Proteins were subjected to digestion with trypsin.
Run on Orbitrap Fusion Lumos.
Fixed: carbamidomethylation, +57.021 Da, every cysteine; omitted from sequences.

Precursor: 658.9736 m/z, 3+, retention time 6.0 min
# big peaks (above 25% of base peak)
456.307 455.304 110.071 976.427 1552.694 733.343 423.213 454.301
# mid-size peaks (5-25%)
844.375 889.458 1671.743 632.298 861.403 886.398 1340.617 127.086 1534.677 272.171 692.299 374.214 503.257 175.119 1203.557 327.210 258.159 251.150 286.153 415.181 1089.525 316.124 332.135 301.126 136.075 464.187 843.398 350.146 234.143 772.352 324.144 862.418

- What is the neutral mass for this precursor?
  Using (m/z − 1.00728) × 3, the mass is 1973.899 Da.

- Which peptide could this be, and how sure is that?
  VWHPDHNLDQTEEAQR (0.99)

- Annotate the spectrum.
  immonium H = 110.071; y1+ = 175.119; a2+ = 258.159; b2+ = 286.153; int. WH = 324.144; int. HPD = 350.146; y3+ = 374.214; b3+ = 423.213; int. PDHN = 464.187; y4+ = 503.257; y5+ = 632.298; int. PDHNLD = 692.299; y6+ = 733.343; b6+ = 772.352; y7-H2O+ = 843.398; y7-NH3+ = 844.375; y7+ = 861.403; b7+ = 886.398; y8+ = 976.427; y10+ = 1203.557; y11+ = 1340.617; y13-H2O+ = 1534.677; y13+ = 1552.694; y14-H2O+ = 1671.743